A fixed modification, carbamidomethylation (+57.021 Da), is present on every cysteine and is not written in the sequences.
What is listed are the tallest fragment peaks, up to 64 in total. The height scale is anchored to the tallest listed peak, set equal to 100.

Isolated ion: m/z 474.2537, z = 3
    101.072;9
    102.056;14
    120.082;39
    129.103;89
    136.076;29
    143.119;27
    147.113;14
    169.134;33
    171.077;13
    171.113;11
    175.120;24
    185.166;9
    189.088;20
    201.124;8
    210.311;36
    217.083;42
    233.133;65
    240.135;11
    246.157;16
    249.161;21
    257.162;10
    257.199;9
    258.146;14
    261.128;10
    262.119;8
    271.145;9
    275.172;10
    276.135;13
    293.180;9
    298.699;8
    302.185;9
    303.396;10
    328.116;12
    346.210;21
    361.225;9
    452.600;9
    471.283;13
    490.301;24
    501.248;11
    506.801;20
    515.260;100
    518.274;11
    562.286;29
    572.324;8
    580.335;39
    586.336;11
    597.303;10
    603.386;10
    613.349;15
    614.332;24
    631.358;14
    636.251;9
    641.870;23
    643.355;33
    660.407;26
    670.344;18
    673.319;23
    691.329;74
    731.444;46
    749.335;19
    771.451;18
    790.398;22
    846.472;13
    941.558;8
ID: QKFNIVESEAQK [99%]
Theoretical neutral mass: 1419.7358 Da
Precursor error: +2.4 ppm
Intensity explained: 33%
Backbone bonds with an ion: 8 of 11
Measured neutral mass: 1419.739 Da
Peak assignments:
    101.072;9 a1
    102.056;14 E immonium
    120.082;39 F immonium
    129.103;89 y1-18
    136.076;29 ?
    143.119;27 ?
    147.113;14 y1
    169.134;33 ?
    171.077;13 ?
    171.113;11 ?
    175.120;24 ?
    185.166;9 ?
    189.088;20 ?
    201.124;8 ?
    210.311;36 ?
    217.083;42 ?
    233.133;65 ?
    240.135;11 b2-17
    246.157;16 ?
    249.161;21 ?
    257.162;10 b2
    257.199;9 ?
    258.146;14 y2-17
    261.128;10 ?
    262.119;8 ?
    271.145;9 ?
    275.172;10 y2
    276.135;13 ?
    293.180;9 ?
    298.699;8 ?
    302.185;9 ?
    303.396;10 ?
    328.116;12 ?
    346.210;21 y3
    361.225;9 ?
    452.600;9 ?
    471.283;13 ?
    490.301;24 ?
    501.248;11 b4-17
    506.801;20 ?
    515.260;100 ?
    518.274;11 b4
    562.286;29 y5
    572.324;8 ?
    580.335;39 ?
    586.336;11 ?
    597.303;10 ?
    603.386;10 ?
    613.349;15 b5-18
    614.332;24 b5-17
    631.358;14 b5
    636.251;9 ?
    641.870;23 ?
    643.355;33 ?
    660.407;26 ?
    670.344;18 ?
    673.319;23 y6-18
    691.329;74 y6
    731.444;46 ?
    749.335;19 ?
    771.451;18 ?
    790.398;22 y7
    846.472;13 ?
    941.558;8 ?
Probable second peptide in the scan: M(ox)IFAGLKKPNER/3 at m/z 473.93, with y1 175.120, b2 261.128, y4 515.260, y5 643.355, y6 771.451, y8 941.558

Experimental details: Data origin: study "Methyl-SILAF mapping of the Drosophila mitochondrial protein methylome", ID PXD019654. The origin of the sample is Drosophila melanogaster. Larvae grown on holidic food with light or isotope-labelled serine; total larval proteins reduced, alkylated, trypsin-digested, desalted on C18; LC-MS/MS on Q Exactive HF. Proteolytic enzyme: trypsin. The technique used to fragment the peptides was HCD.